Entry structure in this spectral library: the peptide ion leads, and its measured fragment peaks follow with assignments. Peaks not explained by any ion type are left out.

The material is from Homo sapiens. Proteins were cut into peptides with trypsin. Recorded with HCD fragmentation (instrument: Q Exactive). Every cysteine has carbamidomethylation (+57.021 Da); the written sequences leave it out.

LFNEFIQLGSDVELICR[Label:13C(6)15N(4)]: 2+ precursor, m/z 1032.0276
mass=101.071, height=76 "Imm-Q"
mass=120.081, height=458 "Imm-F"
mass=133.043, height=79 "Imm-C(cam)"
mass=185.127, height=174 "y1"
mass=216.098, height=91 "int NE-CO"
mass=226.081, height=95 "int NE-H2O"
mass=233.164, height=287 "a2"
mass=242.150, height=138 "int IQ"
mass=244.092, height=326 "int NE"
mass=246.127, height=125 "int IC-CO"
mass=261.159, height=230 "b2"
mass=262.118, height=158 "int FN"
mass=274.122, height=70 "int IC"
mass=277.117, height=76 "int EF"
mass=345.157, height=284 "y2"
mass=373.148, height=75 "int FNE-H2O"
mass=375.203, height=180 "b3"
mass=389.215, height=90 "int FIQ"
mass=391.160, height=470 "int FNE"
mass=458.240, height=143 "y3"
mass=476.251, height=82 "a4"
mass=487.221, height=112 "b4-NH3"
mass=504.245, height=262 "b4"
mass=538.228, height=117 "int FNEF"
mass=571.327, height=175 "y4"
mass=623.317, height=109 "a5"
mass=633.297, height=67 "b5-H2O"
mass=634.284, height=114 "b5-NH3"
mass=651.312, height=138 "b5"
mass=700.363, height=119 "y5"
mass=764.393, height=62 "b6"
mass=799.434, height=299 "y6"
mass=914.458, height=92 "y7"
mass=1001.492, height=141 "y8"
mass=1058.516, height=999 "y9"
mass=1171.598, height=490 "y10"
mass=1281.638, height=125 "y11-H2O"
mass=1282.630, height=252 "y11-NH3"
mass=1299.656, height=498 "y11"
mass=1412.742, height=351 "y12"
mass=1559.801, height=118 "y13"
mass=1560.807, height=127 "y13 isotope"
Confidence in the match: very strong, 99%

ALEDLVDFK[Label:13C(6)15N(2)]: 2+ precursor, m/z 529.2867
mass=102.055, height=62 "Imm-E"
mass=120.080, height=136 "Imm-F"
mass=137.116, height=159 "y1-H2O"
mass=155.127, height=158 "y1"
mass=157.133, height=999 "a2"
mass=185.128, height=260 "b2"
mass=185.163, height=30 "int LV-CO"
mass=201.123, height=61 "int DL-CO"
mass=213.159, height=18 "int LV"
mass=215.102, height=22 "int VD"
mass=215.138, height=61 "int LE-CO"
mass=227.066, height=40 "int ED-H2O"
mass=229.118, height=74 "int DL"
mass=243.133, height=30 "int LE"
mass=245.076, height=132 "int ED"
mass=284.186, height=39 "y2-H2O"
mass=302.194, height=449 "y2"
mass=328.184, height=81 "int DLV"
mass=340.149, height=55 "int LED-H2O"
mass=358.159, height=126 "int LED"
mass=399.211, height=18 "y3-H2O"
mass=417.220, height=234 "y3"
mass=457.227, height=17 "int EDLV"
mass=516.289, height=102 "y4"
mass=629.372, height=99 "y5"
mass=744.398, height=115 "y6"
mass=855.429, height=57 "y7-H2O"
mass=873.440, height=199 "y7"
Confidence in the match: very strong, 99%